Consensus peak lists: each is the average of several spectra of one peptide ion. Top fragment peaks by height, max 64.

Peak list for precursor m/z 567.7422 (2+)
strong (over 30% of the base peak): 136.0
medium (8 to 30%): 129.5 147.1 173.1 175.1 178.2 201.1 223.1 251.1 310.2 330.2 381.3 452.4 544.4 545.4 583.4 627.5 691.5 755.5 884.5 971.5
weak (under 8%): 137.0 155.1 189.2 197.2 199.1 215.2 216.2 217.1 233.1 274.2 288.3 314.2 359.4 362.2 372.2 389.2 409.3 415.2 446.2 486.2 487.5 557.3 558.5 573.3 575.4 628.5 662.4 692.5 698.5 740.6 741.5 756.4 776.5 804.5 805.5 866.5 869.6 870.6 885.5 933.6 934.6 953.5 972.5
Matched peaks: 147.1 is y(1) | 310.2 is y(2) | 381.3 is y(3) | 452.4 is y(4) | 583.4 is y(5) | 698.5 is y(6) | 755.5 is y(7) | 884.5 is y(8) | 971.5 is y(9) | 251.1 is b(2) | 866.5 is y(8)-H2O | 953.5 is y(9)-H2O | 233.1 is b(2)-H2O | 362.2 is b(3)-H2O | 223.1 is a(2) | 756.4 is y(7) M+1 | 885.5 is y(8) M+1 | 972.5 is y(9) M+1
Sequence: YSEGDMAAYK [0.99]
Chemical formula: C49H71N11O18S
Theoretical neutral mass: 1133.4699 Da
Stretches of unproven order: none

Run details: Organism of origin: Zea mays. How were the ions fragmented? By HCD. Fragment masses are of low resolution, good to about 0.5 m/z.